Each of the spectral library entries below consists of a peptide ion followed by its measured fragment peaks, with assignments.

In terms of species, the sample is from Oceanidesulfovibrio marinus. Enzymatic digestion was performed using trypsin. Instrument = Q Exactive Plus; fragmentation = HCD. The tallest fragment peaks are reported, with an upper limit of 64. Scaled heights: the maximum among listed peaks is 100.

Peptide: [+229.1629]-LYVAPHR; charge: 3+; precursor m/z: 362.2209
{107.2592, 7.05}, {110.0718, 21.51} = immonium H, {110.3822, 6.89}, {112.0306, 5.94}, {136.0757, 23.74} = immonium Y, {143.8304, 7.20}, {175.1186, 43.46} = y1, {205.1190, 26.83} = y3^2
{220.9021, 59.23}, {230.1702, 18.59} = tag ion, {232.6917, 7.38}, {234.6425, 19.13}, {235.1187, 15.75} = internal PH, {240.6384, 7.06} = y4^2, {248.6401, 9.08}, {289.0957, 9.05}
{301.6642, 14.00}, {312.1769, 16.78} = y2, {343.2535, 33.86} = b1, {344.9760, 8.18}, {359.2137, 8.07}, {391.2200, 7.64} = y3-H2O, {409.2303, 79.88} = y3, {478.3223, 11.16} = a2
{480.2672, 16.85} = y4, {496.2713, 53.27}, {501.7582, 8.15}, {506.3168, 100.00} = b2, {577.3911, 9.54} = a3, {605.3848, 38.11} = b3, {726.2512, 7.71}, {1098.2421, 7.29}
Match confidence: 99%